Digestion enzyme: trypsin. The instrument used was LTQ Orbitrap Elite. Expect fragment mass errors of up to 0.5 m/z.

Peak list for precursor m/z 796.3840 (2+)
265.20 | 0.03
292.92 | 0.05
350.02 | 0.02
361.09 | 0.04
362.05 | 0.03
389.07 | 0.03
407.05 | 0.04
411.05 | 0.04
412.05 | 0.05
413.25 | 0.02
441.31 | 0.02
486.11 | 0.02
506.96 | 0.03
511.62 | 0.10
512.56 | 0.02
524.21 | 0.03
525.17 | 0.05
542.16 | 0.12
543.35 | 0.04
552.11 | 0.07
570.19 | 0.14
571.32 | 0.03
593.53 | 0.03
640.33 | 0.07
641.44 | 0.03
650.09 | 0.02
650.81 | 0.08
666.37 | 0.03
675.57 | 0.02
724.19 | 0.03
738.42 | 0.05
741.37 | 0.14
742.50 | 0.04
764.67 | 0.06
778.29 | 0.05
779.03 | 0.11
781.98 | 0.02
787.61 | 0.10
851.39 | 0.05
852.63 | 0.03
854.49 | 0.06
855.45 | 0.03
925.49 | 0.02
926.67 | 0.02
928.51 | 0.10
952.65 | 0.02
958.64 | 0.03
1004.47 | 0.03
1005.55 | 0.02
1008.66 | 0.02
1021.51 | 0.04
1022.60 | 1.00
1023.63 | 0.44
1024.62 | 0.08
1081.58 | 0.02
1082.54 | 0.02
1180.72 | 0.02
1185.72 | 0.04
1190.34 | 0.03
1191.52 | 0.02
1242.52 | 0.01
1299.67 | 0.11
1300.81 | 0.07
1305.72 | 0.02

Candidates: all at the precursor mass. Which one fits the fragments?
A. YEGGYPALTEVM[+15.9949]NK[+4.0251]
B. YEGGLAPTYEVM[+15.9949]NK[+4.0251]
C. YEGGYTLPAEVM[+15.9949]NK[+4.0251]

Answer: A
Matched ions (b and y): 22 for A, 15 for B and 17 for C.

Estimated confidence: almost certain
Assignments:
b3 350.02
b4-H2O 389.07
b4 407.05
y9++ 511.62
a5 542.16
b5 570.19
b5 iso1 571.32
y5 640.33
y5 iso1 641.44
y12++ 650.81
b7 738.42
y6 741.37
y6 iso1 742.50
parent-H2O++ 787.61
b8 851.39
y7 854.49
y7 iso1 855.45
y8 925.49
y9-H2O 1004.47
y9 1022.60
y9 iso1 1023.63
b10 1081.58
b10 iso1 1082.54
y10 1185.72
y12 1299.67
y12 iso1 1300.81